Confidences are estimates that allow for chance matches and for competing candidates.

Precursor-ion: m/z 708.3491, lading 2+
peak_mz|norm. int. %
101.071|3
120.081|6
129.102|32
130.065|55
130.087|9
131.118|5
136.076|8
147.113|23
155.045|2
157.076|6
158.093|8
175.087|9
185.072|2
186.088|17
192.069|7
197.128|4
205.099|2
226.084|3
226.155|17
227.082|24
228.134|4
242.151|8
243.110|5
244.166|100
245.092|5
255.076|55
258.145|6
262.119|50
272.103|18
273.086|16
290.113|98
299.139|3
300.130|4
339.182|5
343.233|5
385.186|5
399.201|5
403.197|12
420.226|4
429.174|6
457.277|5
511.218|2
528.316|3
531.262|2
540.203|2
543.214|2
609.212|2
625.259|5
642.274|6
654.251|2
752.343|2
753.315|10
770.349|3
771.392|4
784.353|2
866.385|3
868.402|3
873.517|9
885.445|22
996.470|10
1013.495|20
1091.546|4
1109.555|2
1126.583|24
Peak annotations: 147.113: y1; 244.166: y2; 343.233: y3; 457.277: y4; 528.316: y5; 771.392: y7; 885.445: y8; 1013.495: y9; 1126.583: y10; 290.113: b2; 403.197: b3; 531.262: b4; 129.102: y1-18; 130.087: y1-17; 226.155: y2-18; 996.470: y9-17; 1109.555: y10-17; 272.103: b2-18; 385.186: b3-18; 262.119: a2; 158.093: int. NA-28; 186.088: int. NA; 197.128: int. VP; 242.151: int. LQ; 243.110: int. QN; 300.130: int. NAN; 399.201: int. NANV; 429.174: int. NENA; 101.071: imm. Q
Best candidate: SW(ox)LQNENANVPK
Match confidence: leaning, 75%
Other candidates: another sequence or form (doubtful, 25%)
Measured neutral mass: 1414.684 Da

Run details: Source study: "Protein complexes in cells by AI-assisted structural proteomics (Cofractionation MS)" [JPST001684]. The material is from Bacillus subtilis subsp. subtilis str. 168. Recorded for this sample: strain: 168. Proteins were proteolysed with trypsin. Analysis was carried out on Q Exactive.